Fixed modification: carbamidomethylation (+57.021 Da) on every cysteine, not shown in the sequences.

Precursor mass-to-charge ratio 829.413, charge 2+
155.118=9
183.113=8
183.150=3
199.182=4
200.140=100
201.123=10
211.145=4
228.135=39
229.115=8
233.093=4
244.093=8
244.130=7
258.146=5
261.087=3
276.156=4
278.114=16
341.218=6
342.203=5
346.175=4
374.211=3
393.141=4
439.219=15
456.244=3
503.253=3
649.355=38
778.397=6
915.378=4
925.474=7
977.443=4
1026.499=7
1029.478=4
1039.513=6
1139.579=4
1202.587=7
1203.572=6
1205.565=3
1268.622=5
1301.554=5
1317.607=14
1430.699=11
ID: NIIDYNFEPIYEK
Confidence in the match: very high, 99%
Residues whose order the peaks leave open: N1-I2, P9-I10, E12-K13
Peaks accounted for:
183.150  internal PI-CO
200.140  a2
211.145  internal PI
228.135  b2
258.146  y2-H2O
276.156  y2
278.114  internal YN
341.218  b3
342.203  internal IID
374.211  internal PIY
393.141  internal DYN
439.219  y3
456.244  b4
503.253  internal EPIY
649.355  y5
778.397  y6
925.474  y7
1039.513  y8
1202.587  y9
1317.607  y10
1430.699  y11

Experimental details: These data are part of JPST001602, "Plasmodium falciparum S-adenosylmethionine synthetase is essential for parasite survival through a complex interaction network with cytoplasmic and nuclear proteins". Sample details: organism: Plasmodium falciparum; strain: NF54; extract: streptavidin pull-down of biotinylated proteins; method: nanoLC-MS/MS Orbitrap Exploris 480 DDA positive mode. Digestion of the proteins employed trypsin. The method of fragmentation was HCD.